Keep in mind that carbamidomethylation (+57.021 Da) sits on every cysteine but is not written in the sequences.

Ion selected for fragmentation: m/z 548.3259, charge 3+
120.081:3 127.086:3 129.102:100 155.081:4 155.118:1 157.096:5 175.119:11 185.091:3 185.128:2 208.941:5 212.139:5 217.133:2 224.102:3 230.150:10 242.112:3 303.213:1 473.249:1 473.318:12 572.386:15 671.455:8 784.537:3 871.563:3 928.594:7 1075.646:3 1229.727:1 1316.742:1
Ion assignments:
175.12	y1
303.21	y2
473.32	y4
572.39	y5
671.46	y6
784.54	y7
871.56	y8
928.59	y9
1075.65	y10
1229.73	y12
230.15	b2
212.14	b2-H2O
224.10	int PSG-H2O
242.11	int PSG
120.08	imm. F
Best hit: TKPSGPFGSLVVGIKR
ID confidence: 98%
PTMs: none
Formula: C75H127N21O20
Monoisotopic mass: 1641.9566 Da
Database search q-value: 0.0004
Residues whose order the peaks leave open: T1-K2, P3-S4, G5-P6, G13-I14

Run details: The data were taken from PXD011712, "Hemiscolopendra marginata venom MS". The sample analysed here came from Hemiscolopendra marginata. Sample details: material: whole venom; treatment: spiked with E. coli protein standards. Proteolysis was carried out with trypsin. The instrument in this experiment was Q Exactive.